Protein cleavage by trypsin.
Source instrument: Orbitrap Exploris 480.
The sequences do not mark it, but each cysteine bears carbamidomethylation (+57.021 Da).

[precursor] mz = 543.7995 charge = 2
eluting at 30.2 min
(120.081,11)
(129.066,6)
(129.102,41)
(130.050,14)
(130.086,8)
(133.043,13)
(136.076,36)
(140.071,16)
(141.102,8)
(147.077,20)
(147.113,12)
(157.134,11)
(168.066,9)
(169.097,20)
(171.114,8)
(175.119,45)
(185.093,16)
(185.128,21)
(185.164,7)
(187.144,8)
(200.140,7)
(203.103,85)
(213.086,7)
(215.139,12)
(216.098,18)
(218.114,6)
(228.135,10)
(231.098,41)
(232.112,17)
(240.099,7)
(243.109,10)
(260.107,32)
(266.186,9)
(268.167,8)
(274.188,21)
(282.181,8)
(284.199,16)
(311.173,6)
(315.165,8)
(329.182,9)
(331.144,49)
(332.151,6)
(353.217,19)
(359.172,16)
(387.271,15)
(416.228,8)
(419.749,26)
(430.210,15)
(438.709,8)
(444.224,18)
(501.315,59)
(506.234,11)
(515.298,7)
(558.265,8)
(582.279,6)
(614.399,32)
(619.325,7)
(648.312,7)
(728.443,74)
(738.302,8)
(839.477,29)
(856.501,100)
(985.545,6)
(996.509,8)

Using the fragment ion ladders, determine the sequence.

The precursor's neutral mass is 1085.584 Da, given m/z 543.7995 and charge 2+.

Here is the y series, read from the C-terminus and starting from water plus a proton (19.018):
y1 175.119: +156.101 = R
y2 274.188: +99.069 = V
y3 387.271: +113.083 = L/I
y4 501.315: +114.044 = N
y5 614.399: +113.084 = L/I
y6 728.443: +114.044 = N
y7 856.501: +128.058 = Q
y8 985.545: +129.044 = a gap consistent with E
How far from the last y ion to MH+? 101.05 = T

What the steps support is T[129.044]QNLNLVR; they leave the rest open. Each L may be isoleucine.

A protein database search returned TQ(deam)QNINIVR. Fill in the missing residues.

Q(deam) accounts for the 129.044 gap (calc. 129.043).
The peptide's calculated mass is 1085.583 Da.

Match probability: 0.99
Ions assigned: 175.119 -> y1; 200.140 -> internal-NI-CO; 203.103 -> a2; 213.086 -> b2-H2O; 228.135 -> internal-NI; 231.098 -> b2; 243.109 -> internal-QN; 274.188 -> y2; 387.271 -> y3; 501.315 -> y4; 614.399 -> y5; 728.443 -> y6; 839.477 -> y7-NH3; 856.501 -> y7; 985.545 -> y8